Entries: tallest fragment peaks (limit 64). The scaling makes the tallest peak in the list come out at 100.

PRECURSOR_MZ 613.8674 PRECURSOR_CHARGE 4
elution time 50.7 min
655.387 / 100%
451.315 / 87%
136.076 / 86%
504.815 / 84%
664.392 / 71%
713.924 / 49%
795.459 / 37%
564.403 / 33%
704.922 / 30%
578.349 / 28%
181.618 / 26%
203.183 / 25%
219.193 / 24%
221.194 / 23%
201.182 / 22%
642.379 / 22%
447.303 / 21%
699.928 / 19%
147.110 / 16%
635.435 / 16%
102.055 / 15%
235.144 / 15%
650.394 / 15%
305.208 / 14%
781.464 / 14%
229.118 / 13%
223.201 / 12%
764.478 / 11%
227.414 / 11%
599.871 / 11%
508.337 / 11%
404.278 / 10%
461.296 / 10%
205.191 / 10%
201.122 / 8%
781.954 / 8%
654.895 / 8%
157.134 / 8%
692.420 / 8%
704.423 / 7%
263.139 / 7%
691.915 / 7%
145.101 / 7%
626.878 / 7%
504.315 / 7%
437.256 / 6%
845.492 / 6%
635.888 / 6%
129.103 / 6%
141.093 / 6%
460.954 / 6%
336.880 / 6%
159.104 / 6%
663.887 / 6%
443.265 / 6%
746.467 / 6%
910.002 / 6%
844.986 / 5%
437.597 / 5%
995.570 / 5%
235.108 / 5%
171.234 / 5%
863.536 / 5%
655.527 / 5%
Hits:
1) [iTRAQ8plex]-VK[iTRAQ8plex]D[Carbamidomethyl]FATVYVEAIK[iTRAQ8plex], 0.65
Neutral mass: 2451.440 Da
Peak annotations:
655.387 / 100% b6-H2O++
451.315 / 87% y1
136.076 / 86% imm. Y
504.815 / 84% b3++
664.392 / 71% b6++
713.924 / 49% b7++
795.459 / 37% b8++
564.403 / 33% y2
704.922 / 30% b7-H2O++
578.349 / 28% b4++
181.618 / 26% ?
203.183 / 25% ?
219.193 / 24% ?
221.194 / 23% ?
201.182 / 22% ?
642.379 / 22% ?
447.303 / 21% ?
699.928 / 19% ?
147.110 / 16% ?
635.435 / 16% y3
102.055 / 15% imm. E
235.144 / 15% VY-CO internal
650.394 / 15% ?
305.208 / 14% tag ion
781.464 / 14% ?
229.118 / 13% VE internal
223.201 / 12% ?
764.478 / 11% y4
227.414 / 11% ?
599.871 / 11% ?
508.337 / 11% ?
404.278 / 10% b1
461.296 / 10% ?
205.191 / 10% ?
201.122 / 8% TV internal
781.954 / 8% ?
654.895 / 8% ?
157.134 / 8% ?
692.420 / 8% ?
704.423 / 7% ?
263.139 / 7% VY internal
691.915 / 7% ?
145.101 / 7% ?
626.878 / 7% ?
504.315 / 7% ?
437.256 / 6% ?
845.492 / 6% b9++ isotope
635.888 / 6% ?
129.103 / 6% ?
141.093 / 6% ?
460.954 / 6% ?
336.880 / 6% ?
159.104 / 6% ?
663.887 / 6% ?
443.265 / 6% ?
746.467 / 6% y4-H2O
910.002 / 6% ?
844.986 / 5% b9++
437.597 / 5% ?
995.570 / 5% ?
235.108 / 5% ?
171.234 / 5% ?
863.536 / 5% y5
655.527 / 5% ?

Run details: Sample origin: Capra hircus. Proteolysis: trypsin. What were the spectra measured on? Q Exactive HF.